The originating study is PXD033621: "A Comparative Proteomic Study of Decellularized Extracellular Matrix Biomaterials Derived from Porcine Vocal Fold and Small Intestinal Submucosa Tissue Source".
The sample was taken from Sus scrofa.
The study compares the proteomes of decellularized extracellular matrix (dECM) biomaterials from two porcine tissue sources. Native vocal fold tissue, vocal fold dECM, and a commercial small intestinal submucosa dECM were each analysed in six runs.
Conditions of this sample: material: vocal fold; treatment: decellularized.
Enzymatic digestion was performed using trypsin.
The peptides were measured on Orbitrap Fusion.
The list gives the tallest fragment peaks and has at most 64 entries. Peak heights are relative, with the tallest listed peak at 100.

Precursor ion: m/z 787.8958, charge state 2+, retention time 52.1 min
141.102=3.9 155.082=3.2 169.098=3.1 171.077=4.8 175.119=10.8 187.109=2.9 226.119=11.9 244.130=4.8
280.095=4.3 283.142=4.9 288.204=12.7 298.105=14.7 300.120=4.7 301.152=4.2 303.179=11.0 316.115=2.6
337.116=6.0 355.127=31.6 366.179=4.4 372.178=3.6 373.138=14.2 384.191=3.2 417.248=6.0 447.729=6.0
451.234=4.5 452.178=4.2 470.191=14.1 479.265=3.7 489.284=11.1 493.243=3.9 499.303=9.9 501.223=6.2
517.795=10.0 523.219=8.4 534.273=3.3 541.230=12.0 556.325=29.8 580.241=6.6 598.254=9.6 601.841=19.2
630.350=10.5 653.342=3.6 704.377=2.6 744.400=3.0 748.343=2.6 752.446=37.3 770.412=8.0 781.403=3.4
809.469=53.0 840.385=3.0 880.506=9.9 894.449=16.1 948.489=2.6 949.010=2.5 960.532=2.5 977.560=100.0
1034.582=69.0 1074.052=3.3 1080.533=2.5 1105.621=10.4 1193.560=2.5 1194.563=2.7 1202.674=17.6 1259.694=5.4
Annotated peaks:
m/z 175.12: y1 +R
m/z 303.18: y3 +GA
m/z 499.30: y5 +PV
m/z 556.33: y6 +G
m/z 752.45: y8 +PV
m/z 809.47: y9 +G
m/z 880.51: y10 +A
m/z 977.56: y11 +P
m/z 489.28: y11^2
m/z 1034.58: y12 +G
m/z 517.80: y12^2
m/z 1105.62: y13 +A
m/z 1202.67: y14 +P
m/z 601.84: y14^2
m/z 1259.69: y15 +G
m/z 630.35: y15^2
m/z 316.12: b3 +(+27.99)-GET
m/z 373.14: b4 +G
m/z 470.19: b5 +P
m/z 541.23: b6 +A
m/z 598.25: b7 +G
m/z 960.53: y11-17
m/z 298.11: b3-18
m/z 355.13: b4-18
m/z 452.18: b5-18
m/z 523.22: b6-18
m/z 580.24: b7-18
m/z 141.10: PA-28 internal
m/z 155.08: GP internal
m/z 169.10: PA internal
m/z 226.12: GPA internal
m/z 283.14: GPAG internal
m/z 451.23: PAGPAG internal
m/z 479.27: PAGPVG internal
Best hit: (+27.99)-GETGPAGPAGPVGPVGAR (65%); else GET(+27.99)GPAGPAGPVGPVGAR (25%)
Measured neutral mass: 1573.777 Da